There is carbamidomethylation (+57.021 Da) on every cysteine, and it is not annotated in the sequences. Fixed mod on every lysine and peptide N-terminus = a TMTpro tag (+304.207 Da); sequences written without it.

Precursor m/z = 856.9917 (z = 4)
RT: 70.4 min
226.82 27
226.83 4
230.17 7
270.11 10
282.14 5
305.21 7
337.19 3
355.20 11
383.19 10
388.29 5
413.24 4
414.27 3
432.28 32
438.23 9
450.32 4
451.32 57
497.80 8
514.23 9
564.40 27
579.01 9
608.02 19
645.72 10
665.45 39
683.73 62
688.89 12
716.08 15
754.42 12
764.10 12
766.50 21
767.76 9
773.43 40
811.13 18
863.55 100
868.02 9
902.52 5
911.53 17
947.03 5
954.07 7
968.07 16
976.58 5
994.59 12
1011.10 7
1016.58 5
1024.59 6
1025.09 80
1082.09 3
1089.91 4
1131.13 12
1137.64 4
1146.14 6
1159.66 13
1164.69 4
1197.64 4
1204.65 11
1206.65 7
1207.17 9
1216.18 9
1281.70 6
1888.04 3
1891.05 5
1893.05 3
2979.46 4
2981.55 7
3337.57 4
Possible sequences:
#1 KDKYGTESLNPN[Deamidated]GLMPTTLK, 0.95
PTMs: deamidation on N12
Elemental formula: C128[13C]28H258N28[15N]8O45S
Calculated mass: 3423.9430 Da
Precursor mass error: -1.5 ppm
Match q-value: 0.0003
Order not shown by the fragments: K1-E7
Ion assignments:
270.11: int. PN[Deamidated]G
305.21: cleaved tag
383.19: int. PN[Deamidated]GL
413.24: int. PTTL
432.28: y5++
451.32: y1
497.80: y6++
514.23: int. PN[Deamidated]GLM
564.40: y2
579.01: b7+++
608.02: b8+++
645.72: b9+++
665.45: y3
683.73: b10+++
688.89: y10++
716.08: b11+++
754.42: b12+++
766.50: y4
773.43: b13+++
811.13: b14+++
863.55: y5
868.02: b7++
902.52: b8-H2O++
911.53: b8++
968.07: b9++
976.58: y6-H2O
994.59: y6
1016.58: b10-NH3++
1025.09: b10++
1131.13: b12++
1164.69: y8
1207.17: b14-H2O++
1216.18: b14++
1281.70: b15++

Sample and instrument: Protease for the digest: trypsin. MS used: Orbitrap Fusion Lumos.